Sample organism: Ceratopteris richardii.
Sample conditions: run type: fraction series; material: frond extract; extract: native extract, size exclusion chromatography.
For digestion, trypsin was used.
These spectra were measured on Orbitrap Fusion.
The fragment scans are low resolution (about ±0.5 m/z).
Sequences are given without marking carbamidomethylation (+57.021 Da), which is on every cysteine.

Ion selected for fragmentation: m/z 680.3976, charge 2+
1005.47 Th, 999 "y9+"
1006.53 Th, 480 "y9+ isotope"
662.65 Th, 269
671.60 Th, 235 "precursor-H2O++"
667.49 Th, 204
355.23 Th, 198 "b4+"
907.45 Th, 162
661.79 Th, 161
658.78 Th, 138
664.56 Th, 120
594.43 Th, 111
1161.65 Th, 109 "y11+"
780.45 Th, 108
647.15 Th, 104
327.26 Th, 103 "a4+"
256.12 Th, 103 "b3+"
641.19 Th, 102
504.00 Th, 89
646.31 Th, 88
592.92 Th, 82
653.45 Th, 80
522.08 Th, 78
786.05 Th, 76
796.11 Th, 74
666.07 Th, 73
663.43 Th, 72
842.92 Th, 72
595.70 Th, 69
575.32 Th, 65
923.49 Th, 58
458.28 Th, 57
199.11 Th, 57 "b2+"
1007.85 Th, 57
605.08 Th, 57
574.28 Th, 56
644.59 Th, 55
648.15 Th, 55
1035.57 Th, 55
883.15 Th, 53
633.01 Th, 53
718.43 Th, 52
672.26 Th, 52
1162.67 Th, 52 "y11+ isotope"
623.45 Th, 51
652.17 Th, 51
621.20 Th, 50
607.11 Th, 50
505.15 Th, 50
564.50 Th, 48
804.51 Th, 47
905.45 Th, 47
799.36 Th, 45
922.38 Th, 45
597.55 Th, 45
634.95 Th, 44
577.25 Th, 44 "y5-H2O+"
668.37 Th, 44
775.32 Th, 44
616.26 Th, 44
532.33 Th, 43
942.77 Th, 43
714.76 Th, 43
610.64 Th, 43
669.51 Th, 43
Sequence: VVGVPVTLYGDLK
ID confidence: 90%
Next best: n/a
Calculated monoisotopic mass: 1358.7810 Da; Precursor mass error: -0.2 ppm; Cleavages seen: 3 of 12; Organism: Ceratopteris richardii; Neutral mass: 1358.781 Da; Order not shown by the fragments: P5-K13